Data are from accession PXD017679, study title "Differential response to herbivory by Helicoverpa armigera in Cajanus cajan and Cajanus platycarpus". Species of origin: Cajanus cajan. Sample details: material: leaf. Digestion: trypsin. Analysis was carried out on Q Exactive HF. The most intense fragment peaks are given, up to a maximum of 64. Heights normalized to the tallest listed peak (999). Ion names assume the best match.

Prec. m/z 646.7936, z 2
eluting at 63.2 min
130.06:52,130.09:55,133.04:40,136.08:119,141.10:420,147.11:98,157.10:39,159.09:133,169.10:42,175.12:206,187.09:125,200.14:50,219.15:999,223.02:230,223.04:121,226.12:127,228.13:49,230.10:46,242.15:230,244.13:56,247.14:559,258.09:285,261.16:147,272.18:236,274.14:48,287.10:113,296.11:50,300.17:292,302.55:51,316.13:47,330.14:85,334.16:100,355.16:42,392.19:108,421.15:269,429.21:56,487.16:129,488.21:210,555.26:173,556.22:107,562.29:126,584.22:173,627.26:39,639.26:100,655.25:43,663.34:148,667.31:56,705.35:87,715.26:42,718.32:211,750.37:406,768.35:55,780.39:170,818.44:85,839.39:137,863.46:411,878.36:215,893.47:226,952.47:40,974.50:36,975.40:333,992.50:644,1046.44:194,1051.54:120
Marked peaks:
m/z 147.11: y1
m/z 261.16: y2
m/z 392.19: y3
m/z 555.26: y4
m/z 718.32: y5
m/z 878.36: y6
m/z 975.40: y7
m/z 488.21: y7²⁺
m/z 1046.44: y8
m/z 247.14: b2
m/z 130.09: y1-NH3
m/z 244.13: y2-NH3
m/z 300.17: b3-H2O
m/z 219.15: a2
m/z 421.15: int PC[Carbamidomethyl]Y
m/z 487.16: int C[Carbamidomethyl]YY
m/z 584.22: int PC[Carbamidomethyl]YY
m/z 715.26: int PC[Carbamidomethyl]YYM
m/z 133.04: C(cam) immonium
m/z 136.08: Y immonium
Sequences that fit:
1. FVAPC[Carbamidomethyl]YYMNK - firm, 99%
Elemental formula: C60H85N13O15S2
Precursor mass error: -0.2 ppm
Bond coverage: 8 of 9
Protein's organism: Cajanus cajan
Stretches of unproven order: F1-V2